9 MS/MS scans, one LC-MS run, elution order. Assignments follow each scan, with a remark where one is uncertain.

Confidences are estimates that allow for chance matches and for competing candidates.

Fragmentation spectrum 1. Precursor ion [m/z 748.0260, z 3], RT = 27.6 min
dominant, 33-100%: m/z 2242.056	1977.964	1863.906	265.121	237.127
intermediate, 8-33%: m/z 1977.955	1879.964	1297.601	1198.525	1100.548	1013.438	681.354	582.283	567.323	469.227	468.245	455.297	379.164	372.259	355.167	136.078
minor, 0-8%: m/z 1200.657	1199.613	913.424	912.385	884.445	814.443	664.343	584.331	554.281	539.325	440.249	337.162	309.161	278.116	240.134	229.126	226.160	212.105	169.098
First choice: TYNPAADLVVGQTTEET[Phospho]PKK (fairly high)
Mods: phosphorylation on T17
Matched peaks:
Y immonium: 136.078
internal PA: 169.098
a2+: 237.127
internal PAA: 240.134
b2+: 265.121
internal YN: 278.116
y3+: 372.259
b3+: 379.164
y4-H3PO4+: 455.297
internal PAADL: 468.245
y5-H3PO4+: 584.331
y7-H3PO4+: 814.443
y8+: 1013.438
y10-H3PO4+: 1100.548
y10+: 1198.525
y11-H3PO4+: 1199.613
y11+: 1297.601
y17+: 1863.906
y18-H3PO4+: 1879.964
y18+: 1977.955
p+: 2242.056

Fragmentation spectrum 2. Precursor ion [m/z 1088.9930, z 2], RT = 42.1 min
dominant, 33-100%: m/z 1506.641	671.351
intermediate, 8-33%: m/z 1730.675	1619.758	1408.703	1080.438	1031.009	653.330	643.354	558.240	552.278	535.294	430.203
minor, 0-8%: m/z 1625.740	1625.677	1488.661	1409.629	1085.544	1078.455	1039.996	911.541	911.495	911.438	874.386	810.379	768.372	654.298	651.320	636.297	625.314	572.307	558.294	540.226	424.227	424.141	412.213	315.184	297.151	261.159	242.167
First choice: AGDSVQLPTETS[Phospho]PYVQYNK (low) or AGDSVQLPTETSPY[Phospho]VQYNK (very low) or AGDSVQLPTET[Phospho]SPYVQYNK (very low)
The doubt is over which residue is modified.
Matched peaks for the first candidate:
y2+: 261.159
y3+: 424.227
b5+: 430.203
y4+: 552.278
internal PYVQY: 651.320
b7-H2O+: 653.330
b7-NH3+: 654.298
b7+: 671.351
y13++: 810.379
y14++: 874.386
p-H3PO4++: 1039.996
y8+: 1078.455
y12-H3PO4+: 1408.703
y11+: 1409.629
y12-H2O+: 1488.661
y12+: 1506.641
y13+: 1619.758
b15+: 1625.740

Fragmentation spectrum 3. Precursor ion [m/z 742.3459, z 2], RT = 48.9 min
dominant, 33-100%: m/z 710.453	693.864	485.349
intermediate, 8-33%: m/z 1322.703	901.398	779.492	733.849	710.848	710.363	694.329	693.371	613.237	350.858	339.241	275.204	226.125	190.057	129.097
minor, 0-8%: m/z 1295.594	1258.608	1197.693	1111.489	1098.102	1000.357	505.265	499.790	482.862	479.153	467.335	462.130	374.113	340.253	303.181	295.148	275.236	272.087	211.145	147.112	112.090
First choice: [Acetyl]-M[Oxidation]DSSKS[Phospho]PQPLKK (high)
Mods: acetylation on the N-terminus, oxidation on M1 and phosphorylation on S6
Matched peaks:
y1+: 147.112
b1+: 190.057
y2+: 275.204
internal PLK: 339.241
y4-H2O+: 467.335
b4+: 479.153
y4+: 485.349
p-H3PO4++: 693.371
y6+: 710.453
y7-H3PO4+: 779.492
b10-H3PO4+: 1111.489

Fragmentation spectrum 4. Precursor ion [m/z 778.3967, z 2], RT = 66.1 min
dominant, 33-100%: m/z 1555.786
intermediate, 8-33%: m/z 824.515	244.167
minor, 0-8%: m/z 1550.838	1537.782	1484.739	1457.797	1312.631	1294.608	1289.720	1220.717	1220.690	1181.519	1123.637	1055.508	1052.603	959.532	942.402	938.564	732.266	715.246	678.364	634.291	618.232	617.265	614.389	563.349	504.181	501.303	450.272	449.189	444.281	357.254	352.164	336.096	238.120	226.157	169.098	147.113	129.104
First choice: EGFMTSKMTVSLPK (fairly high)
Mods: none
Matched peaks:
y1-H2O+: 129.104
y1+: 147.113
y2-H2O+: 226.157
y2+: 244.167
y3+: 357.254
y4+: 444.281
b12-H2O+: 1294.608
b12+: 1312.631
p+: 1555.786

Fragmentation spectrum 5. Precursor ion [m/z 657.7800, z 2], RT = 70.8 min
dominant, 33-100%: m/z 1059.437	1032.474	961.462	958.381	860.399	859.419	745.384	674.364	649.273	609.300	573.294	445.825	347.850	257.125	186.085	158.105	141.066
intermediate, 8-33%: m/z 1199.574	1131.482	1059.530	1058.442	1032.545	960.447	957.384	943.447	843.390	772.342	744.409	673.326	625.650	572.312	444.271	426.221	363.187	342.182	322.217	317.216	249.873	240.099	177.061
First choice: NAATDAT[Phospho]GSEGLK (low) or NAATDATGS[Phospho]EGLK (very low)
The doubt is over which residue is modified.
Matched peaks for the first candidate:
b2+: 186.085
b3-NH3+: 240.099
b3+: 257.125
y3+: 317.216
y6-H2O+: 572.312
y6-NH3+: 573.294
p-NH3++: 649.273
y9-H3PO4+: 859.419
y9+: 957.384
y10-H3PO4+: 960.447
y10+: 1058.442

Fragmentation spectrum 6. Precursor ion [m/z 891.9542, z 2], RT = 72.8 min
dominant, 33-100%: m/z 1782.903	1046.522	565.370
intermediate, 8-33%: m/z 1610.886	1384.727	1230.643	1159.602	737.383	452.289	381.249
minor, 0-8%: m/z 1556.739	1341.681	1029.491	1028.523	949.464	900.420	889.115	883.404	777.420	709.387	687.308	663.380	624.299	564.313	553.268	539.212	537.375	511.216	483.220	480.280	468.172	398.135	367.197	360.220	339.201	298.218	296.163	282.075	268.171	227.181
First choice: no reliable match

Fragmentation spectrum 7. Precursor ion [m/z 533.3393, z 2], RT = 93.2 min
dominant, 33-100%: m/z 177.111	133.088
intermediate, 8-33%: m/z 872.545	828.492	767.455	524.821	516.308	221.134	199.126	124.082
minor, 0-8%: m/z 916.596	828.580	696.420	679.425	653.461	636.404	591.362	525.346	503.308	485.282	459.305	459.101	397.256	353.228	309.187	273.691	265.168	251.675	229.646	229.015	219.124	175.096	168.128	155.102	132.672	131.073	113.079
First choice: unidentified

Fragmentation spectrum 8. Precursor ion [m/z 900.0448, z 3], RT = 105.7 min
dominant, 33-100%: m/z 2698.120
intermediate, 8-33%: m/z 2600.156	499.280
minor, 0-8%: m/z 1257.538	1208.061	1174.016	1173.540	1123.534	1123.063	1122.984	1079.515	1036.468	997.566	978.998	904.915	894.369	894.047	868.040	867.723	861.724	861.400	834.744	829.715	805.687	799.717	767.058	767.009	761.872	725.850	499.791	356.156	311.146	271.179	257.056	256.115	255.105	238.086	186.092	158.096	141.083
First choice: NAS[Phospho]TSSDM[Oxidation]SSLASQGT[Phospho]PSNSAPLRR (very low) or NAS[Phospho]TSSDM[Oxidation]SSLAS[Phospho]QGTPSNSAPLRR (very low)
The doubt is over which residue is modified.
Matched peaks for the first candidate:
a2+: 158.096
b3-H3PO4+: 255.105
y4++: 271.179
b4-H3PO4+: 356.156
y9++: 499.280
y13++: 725.850
p-H2O+++: 894.047
p-NH3+++: 894.369
y9+: 997.566
y21++: 1122.984
y22++: 1173.540
p+: 2698.120

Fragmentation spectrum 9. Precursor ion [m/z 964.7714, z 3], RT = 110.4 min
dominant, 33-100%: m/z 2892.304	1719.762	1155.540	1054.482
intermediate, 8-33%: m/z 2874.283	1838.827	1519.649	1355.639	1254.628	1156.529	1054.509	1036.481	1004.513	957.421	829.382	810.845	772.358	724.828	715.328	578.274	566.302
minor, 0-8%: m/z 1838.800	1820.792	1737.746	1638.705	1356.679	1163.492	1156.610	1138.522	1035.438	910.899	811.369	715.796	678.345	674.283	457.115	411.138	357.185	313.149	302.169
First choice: ATGT[Phospho]PGVGAQDGATTTATVTPGAGGPGNGQDK (low) or AT[Phospho]GTPGVGAQDGATTTATVTPGAGGPGNGQDK (very low) or ATGTPGVGAQDGATT[Phospho]TATVTPGAGGPGNGQDK (very low) or ATGTPGVGAQDGAT[Phospho]TTATVTPGAGGPGNGQDK (very low)
The doubt is over which residue is modified.
Matched peaks for the first candidate:
internal TVT: 302.169
b4-H3PO4+: 313.149
b7-H3PO4+: 566.302
y13++: 578.274
y7+: 715.328
y8+: 772.358
y9-H2O+: 811.369
y9+: 829.382
y11+: 957.421
y12-H2O+: 1036.481
y12+: 1054.482
y13-NH3+: 1138.522
y13+: 1155.540
b13+: 1163.492
y14+: 1254.628
y15+: 1355.639
b17-H2O+: 1519.649
b18+: 1638.705
b19-H2O+: 1719.762
b19+: 1737.746
b20-H2O+: 1820.792
b20+: 1838.827
p+: 2892.304

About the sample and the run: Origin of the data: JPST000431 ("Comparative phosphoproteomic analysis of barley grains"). The study asks how abscisic acid signalling through protein phosphorylation changes during after-ripening, when barley seed dormancy is lost. Phosphoproteomes of embryos from barley grains were compared. Experimental condition: organism: Hordeum vulgare; material: seed embryo; extract: phosphopeptide enrichment (HAMMOC). Proteins were digested with trypsin. Data acquired on TripleTOF 5600.